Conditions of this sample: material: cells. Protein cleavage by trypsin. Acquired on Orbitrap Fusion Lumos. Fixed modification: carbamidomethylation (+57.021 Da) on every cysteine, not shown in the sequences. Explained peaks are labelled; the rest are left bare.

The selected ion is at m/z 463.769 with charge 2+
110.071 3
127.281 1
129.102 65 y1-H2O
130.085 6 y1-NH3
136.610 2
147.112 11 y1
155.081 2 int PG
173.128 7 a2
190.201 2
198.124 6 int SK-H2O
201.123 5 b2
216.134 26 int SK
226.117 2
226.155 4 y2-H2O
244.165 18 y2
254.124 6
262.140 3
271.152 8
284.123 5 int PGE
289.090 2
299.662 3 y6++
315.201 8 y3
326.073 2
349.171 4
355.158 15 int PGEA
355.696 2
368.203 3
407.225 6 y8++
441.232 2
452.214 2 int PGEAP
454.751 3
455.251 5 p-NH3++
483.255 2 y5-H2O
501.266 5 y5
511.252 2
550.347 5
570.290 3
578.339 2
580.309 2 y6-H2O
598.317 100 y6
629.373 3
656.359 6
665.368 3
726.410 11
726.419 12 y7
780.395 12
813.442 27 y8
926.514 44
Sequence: ISKPGEAPK, 99%
PTMs: none; Bonds covered: 7 of 8; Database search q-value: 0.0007; Measured neutral mass: 925.523 Da; Residues whose order the peaks leave open: G5-E6